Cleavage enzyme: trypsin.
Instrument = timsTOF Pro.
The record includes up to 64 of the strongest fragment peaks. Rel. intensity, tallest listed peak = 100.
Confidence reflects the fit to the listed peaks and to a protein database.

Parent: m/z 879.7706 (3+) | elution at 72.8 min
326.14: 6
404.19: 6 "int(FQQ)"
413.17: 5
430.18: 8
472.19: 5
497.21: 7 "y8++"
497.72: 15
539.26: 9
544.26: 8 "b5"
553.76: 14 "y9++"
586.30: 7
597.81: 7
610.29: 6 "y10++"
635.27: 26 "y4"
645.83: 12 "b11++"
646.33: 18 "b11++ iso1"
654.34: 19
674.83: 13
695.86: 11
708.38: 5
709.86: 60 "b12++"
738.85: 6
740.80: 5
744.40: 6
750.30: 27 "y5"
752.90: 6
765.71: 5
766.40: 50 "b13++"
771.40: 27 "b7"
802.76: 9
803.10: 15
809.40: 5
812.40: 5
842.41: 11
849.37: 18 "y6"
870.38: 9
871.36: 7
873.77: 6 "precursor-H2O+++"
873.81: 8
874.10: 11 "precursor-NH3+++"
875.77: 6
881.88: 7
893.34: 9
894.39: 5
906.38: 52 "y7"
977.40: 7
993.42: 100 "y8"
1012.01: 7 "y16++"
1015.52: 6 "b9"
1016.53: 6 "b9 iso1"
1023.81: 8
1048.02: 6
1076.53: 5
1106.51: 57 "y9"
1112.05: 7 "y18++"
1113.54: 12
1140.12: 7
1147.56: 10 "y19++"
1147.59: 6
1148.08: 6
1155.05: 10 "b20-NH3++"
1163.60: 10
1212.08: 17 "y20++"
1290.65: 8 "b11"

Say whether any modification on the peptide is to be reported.
Yes. To report: carbamidomethylation on C20.

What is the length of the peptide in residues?
It contains 22 residues.

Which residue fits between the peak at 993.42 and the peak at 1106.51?
The two peaks differ by 113.09; this matches leucine or isoleucine (L/I), residue mass 113.08.

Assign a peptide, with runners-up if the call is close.
LTEAEARPFFQQIISGVDYC[Carbamidomethyl]HR
Probability correct: 99%

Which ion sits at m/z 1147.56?
The signal at m/z 1147.56 is annotated y19++: the last 19 residues (AEARPFFQQIISGVDYCHR), charge 2+.

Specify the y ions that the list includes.
y4, y5, y6, y7, y8, y9, y10, y16, y18, y19 and y20.

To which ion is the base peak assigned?
The ion y8 accounts for m/z 993.42: the last 8 residues (SGVDYCHR), charge 1+.

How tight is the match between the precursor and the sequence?
The calculated value is m/z 879.7675, and the resulting error is +3.6 ppm.